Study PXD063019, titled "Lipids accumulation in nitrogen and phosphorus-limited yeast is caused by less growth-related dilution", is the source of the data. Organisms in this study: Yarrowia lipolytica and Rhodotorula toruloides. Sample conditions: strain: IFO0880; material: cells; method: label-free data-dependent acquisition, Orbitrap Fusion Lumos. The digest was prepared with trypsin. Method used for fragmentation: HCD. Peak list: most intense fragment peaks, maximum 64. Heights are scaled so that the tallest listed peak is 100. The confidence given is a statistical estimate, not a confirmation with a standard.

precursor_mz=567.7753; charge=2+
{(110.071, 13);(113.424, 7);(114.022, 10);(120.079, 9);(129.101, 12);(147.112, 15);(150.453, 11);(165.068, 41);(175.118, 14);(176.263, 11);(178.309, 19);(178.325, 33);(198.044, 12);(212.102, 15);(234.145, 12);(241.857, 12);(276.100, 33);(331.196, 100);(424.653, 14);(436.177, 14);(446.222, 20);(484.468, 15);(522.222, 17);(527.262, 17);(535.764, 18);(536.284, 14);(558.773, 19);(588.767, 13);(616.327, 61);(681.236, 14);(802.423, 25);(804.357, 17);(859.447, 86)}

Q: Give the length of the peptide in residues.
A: It contains 11 residues.

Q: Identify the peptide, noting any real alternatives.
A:
- M(ox)QGSVGLDPSK - 0.99

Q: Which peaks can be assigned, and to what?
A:
m/z 129.101: y1-H2O
m/z 147.112: y1
m/z 212.102: b2-CH4SO
m/z 234.145: y2
m/z 276.100: b2
m/z 331.196: y3
m/z 446.222: y4
m/z 558.773: precursor-H2O(2+)
m/z 616.327: y6
m/z 802.423: y8
m/z 804.357: b8
m/z 859.447: y9

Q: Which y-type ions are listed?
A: y1, y2, y3, y4, y6, y8 and y9.

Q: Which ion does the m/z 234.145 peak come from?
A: The ion at m/z 234.145 is y2, corresponding to the last 2 residues (SK), charge 1+.

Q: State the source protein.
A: Proteophosphoglycan ppg4 (AAT19DRAFT_8374, A0A2T0AH28, Rhodotorula toruloides), residues 1341 to 1351; the same sequence is also encoded elsewhere (other genes: 2).

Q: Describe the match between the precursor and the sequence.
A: The calculated m/z equals 567.7766; accordingly, the error equals -2.3 ppm.